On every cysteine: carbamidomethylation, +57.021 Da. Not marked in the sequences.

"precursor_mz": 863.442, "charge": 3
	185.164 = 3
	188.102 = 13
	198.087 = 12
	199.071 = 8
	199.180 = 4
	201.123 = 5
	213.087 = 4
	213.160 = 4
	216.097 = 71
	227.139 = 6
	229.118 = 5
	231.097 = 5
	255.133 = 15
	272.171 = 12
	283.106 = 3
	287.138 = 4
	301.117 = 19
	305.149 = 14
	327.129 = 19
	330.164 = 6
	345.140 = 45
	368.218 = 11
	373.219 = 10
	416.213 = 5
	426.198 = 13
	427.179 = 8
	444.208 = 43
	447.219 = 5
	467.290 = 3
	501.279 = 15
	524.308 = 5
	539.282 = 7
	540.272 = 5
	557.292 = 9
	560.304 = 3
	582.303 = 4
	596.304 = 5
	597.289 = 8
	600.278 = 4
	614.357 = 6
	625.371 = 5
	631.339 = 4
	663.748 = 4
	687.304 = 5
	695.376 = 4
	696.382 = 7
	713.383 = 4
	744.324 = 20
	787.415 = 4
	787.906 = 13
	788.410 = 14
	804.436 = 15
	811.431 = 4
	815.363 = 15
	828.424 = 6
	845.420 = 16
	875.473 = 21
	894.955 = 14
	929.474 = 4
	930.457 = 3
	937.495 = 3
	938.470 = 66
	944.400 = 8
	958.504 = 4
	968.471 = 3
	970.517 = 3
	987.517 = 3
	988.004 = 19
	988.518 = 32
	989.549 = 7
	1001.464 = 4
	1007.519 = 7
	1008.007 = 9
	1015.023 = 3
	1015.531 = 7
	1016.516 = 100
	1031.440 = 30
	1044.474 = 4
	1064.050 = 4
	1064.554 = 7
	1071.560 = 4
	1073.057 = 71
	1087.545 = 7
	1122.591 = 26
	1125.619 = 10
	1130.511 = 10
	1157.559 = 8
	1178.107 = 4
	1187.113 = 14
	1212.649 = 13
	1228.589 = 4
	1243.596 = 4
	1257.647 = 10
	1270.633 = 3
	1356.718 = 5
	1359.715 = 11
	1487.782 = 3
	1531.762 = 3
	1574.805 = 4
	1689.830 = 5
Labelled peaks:
272.171	y2 +PR
373.219	y3 +T
501.279	y4 +Q
614.357	y5 +I
804.436	y6 +W(+3.99)
875.473	y7 +A
1125.619	y9 +HL
1212.649	y10 +S
1359.715	y11 +F
1487.782	y12 +Q
1574.805	y13 +S
787.906	y13^2
1689.830	y14 +D
845.420	y14^2
894.955	y15^2 +V
938.470	y16^2 +S
988.004	y17^2 +V
1016.516	y18^2 +G
1073.057	y19^2 +L
1122.591	y20^2 +V
1187.113	y21^2 +E
216.097	b2 +NT
345.140	b3 +E
444.208	b4 +V
557.292	b5 +L
713.383	b7 +GV
787.415	y6-17
1007.519	y18-18^2
1008.007	y18-17^2
1064.050	y19-18^2
1178.107	y21-18^2
198.087	b2-18
199.071	b2-17
327.129	b3-18
426.198	b4-18
427.179	b4-17
539.282	b5-18
596.304	b6-18
597.289	b6-17
695.376	b7-18
188.102	a2
416.213	a4
185.164	int VL-28
201.123	int EV-28
213.087	int TE-18
213.160	int VL
229.118	int EV
231.097	int TE
330.164	int TEV
788.410	y13^2 M+1
1064.554	y19-18^2 M+1
Best match: NTEVLGVSVDSQFSHLAW(+3.99)IQTPR 90%
Calculated mass: 2587.3031 Da | Intensity explained: 70% | Bonds covered: 19 of 22 | Observed mass: 2587.304 Da | Order not fixed by the main ion series: N1-T2, H15-L16, P22-R23

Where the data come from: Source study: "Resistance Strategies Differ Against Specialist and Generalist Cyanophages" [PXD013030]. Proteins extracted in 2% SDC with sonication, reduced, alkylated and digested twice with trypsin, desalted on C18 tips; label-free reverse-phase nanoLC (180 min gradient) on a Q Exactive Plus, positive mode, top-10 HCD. Experimental condition: organism: Synechococcus; treatment: uninfected. Proteins were digested with trypsin. The method of fragmentation was HCD.